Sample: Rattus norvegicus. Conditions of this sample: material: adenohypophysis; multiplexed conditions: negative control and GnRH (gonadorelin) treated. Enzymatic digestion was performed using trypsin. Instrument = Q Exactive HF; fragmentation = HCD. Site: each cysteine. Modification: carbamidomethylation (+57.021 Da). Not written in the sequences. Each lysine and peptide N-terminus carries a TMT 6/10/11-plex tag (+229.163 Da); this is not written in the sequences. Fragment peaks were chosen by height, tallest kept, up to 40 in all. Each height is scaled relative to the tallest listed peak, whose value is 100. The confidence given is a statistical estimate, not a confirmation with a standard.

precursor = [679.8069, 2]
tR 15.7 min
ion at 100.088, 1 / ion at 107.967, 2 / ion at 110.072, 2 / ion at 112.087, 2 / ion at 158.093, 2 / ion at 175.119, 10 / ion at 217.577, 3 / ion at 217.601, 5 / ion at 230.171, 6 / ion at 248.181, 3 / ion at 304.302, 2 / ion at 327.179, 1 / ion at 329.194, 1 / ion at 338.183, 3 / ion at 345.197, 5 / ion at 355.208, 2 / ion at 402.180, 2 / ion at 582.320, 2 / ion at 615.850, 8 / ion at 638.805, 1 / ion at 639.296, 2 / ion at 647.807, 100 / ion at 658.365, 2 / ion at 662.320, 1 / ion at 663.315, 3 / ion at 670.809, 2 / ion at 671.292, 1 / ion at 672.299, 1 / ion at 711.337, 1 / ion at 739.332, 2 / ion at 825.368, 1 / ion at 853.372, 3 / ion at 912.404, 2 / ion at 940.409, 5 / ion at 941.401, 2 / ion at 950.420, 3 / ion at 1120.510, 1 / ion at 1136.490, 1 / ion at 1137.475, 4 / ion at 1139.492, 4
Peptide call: DSCFNSPM(ox)R [0.90]
PTMs: oxidation on M8 | Monoisotopic mass: 1357.5958 Da | Share of listed intensity explained: 72% | Bond coverage: 5 of 8 | Taxon: Rattus norvegicus | Observed mass: 1357.599 Da | Residues whose order the peaks leave open: S2-F4, P7-M8
Fragment ions: precursor-64^2 647.807, y1 175.119, whole tag 230.171, b1 345.197, b6 940.409, y8-64 950.420, b5 853.372, y3-64 355.208, a6 912.404, imm R-17 112.087, y1-17 158.093, y3-17 402.180, b4 739.332, precursor-18^2 670.809, a4 711.337, precursor-17^2 671.292